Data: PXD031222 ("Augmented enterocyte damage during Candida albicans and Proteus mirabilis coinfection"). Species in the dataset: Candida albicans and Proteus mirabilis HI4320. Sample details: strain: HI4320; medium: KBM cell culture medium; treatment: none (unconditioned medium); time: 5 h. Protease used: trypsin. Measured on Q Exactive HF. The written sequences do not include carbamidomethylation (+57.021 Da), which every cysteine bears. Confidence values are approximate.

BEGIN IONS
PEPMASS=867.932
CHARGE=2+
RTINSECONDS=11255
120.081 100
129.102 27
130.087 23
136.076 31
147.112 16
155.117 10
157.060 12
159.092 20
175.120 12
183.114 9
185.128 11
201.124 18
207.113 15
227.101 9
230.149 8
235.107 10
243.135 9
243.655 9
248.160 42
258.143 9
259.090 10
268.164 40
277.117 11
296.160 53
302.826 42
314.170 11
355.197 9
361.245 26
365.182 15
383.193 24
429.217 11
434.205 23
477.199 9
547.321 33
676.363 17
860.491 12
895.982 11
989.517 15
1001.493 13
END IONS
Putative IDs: {"[-17.0265]-QAISSFEEALEWLTK": 0.99}
Formula: C80H119N17O26 | Theoretical neutral mass: 1733.8512 Da | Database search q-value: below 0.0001 | Organism: Proteus mirabilis | Precursor neutral mass: 1733.849 Da | Order taken from the database: Q1-I3, S5-E7, A9-L10
Peak annotations:
- 120.081: immonium F
- 129.102: y1-18
- 130.087: y1-17
- 147.112: y1
- 159.092: immonium W
- 183.114: internal IS-18
- 185.128: internal AI
- 201.124: internal IS
- 207.113: internal SF-28
- 230.149: y2-18
- 235.107: internal SF
- 243.135: internal LE
- 248.160: y2
- 259.090: internal EE
- 268.164: a3
- 277.117: internal FE
- 296.160: b3
- 314.170: internal EAL
- 355.197: a4
- 361.245: y3
- 365.182: b4-18
- 383.193: b4
- 477.199: internal FEEA
- 547.321: y4
- 676.363: y5
- 860.491: y7
- 989.517: y8